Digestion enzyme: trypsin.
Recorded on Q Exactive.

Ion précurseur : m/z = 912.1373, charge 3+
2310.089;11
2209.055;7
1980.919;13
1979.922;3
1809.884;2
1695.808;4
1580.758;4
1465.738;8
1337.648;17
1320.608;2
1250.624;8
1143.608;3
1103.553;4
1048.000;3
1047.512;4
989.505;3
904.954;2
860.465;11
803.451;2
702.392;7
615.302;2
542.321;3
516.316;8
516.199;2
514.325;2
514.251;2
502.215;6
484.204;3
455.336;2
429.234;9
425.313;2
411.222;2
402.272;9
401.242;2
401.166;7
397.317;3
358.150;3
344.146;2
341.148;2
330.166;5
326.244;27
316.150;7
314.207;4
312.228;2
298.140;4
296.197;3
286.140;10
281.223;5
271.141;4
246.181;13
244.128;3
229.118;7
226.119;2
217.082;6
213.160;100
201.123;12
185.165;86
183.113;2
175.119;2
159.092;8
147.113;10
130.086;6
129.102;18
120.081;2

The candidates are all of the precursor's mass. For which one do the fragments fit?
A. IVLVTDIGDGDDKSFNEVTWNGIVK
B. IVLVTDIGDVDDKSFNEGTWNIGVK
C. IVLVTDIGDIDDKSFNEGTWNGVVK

C, IVLVTDIGDIDDKSFNEGTWNGVVK.

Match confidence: 0.99
Assigned peaks: 147.113 (y1 +K), 246.181 (y2 +V), 402.272 (y4 +GV), 516.316 (y5 +N), 702.392 (y6 +W), 803.451 (y7 +T), 860.465 (y8 +G), 989.505 (y9 +E), 1103.553 (y10 +N), 1250.624 (y11 +F), 1337.648 (y12 +S), 1465.738 (y13 +K), 1580.758 (y14 +D), 1695.808 (y15 +D), 904.954 (y16^2+ +I), 1980.919 (y18 +GD), 1047.512 (y19^2+ +I), 2209.055 (y20 +D), 2310.089 (y21 +T), 213.160 (b2 +IV), 326.244 (b3 +L), 425.313 (b4 +V), 129.102 (y1-H2O), 130.086 (y1-NH3), 185.165 (a2), 397.317 (a4), 183.113 (internal-VT-H2O), 201.123 (internal-VT), 217.082 (internal-TD), 229.118 (internal-DI), 244.128 (internal-DK), 271.141 (internal-NGV), 286.140 (internal-DIG), 296.197 (internal-LVT-H2O), 298.140 (internal-VTD-H2O), 312.228 (internal-VLV), 314.207 (internal-LVT), 316.150 (internal-VTD), 330.166 (internal-TDI), 344.146 (internal-DID), 358.150 (internal-WNG), 401.166 (internal-DIGD), 429.234 (internal-LVTD), 120.081 (imm F), 159.092 (imm W)